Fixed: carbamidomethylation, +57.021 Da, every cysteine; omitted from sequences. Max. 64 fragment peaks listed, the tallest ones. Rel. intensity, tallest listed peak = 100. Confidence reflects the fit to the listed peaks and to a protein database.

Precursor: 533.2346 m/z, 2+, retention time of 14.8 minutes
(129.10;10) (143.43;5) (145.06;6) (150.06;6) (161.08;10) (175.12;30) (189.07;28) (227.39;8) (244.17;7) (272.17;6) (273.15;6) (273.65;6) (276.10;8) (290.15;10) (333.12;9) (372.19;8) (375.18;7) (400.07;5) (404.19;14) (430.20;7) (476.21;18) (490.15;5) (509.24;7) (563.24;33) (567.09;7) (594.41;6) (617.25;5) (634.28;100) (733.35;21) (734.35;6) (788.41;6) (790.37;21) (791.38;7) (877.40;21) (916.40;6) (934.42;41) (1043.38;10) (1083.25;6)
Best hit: MGSGVASGEDR
Match probability: 0.99
Molecular formula: C40H68N14O18S | Error: -1.0 ppm | Backbone bonds with an ion: 9 of 10 | Source protein: Cell division protein FtsZ (ftsZ, P0A9A8) | Location: 225-235
Peak assignments: 634.28: y6, 934.42: y10, 563.24: y5, 175.12: y1, 189.07: b2, 733.35: y7, 790.37: y8, 877.40: y9, 476.21: y4, 161.08: a2, 290.15: y2, 333.12: b4, 276.10: b3, 430.20: y9-H2O²⁺, 617.25: y6-NH3

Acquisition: Organisms in this study: Escherichia coli and Saccharomyces cerevisiae. Sample details: material: recombinant Trx-Pol32 RBM (aa 248-264) fusion protein expressed in E. coli; treatment: in vitro kinase reaction with TAP-tagged Cdc5. The peptides come from proteins digested with trypsin. Which instrument and fragmentation? Orbitrap Exploris 480 and HCD.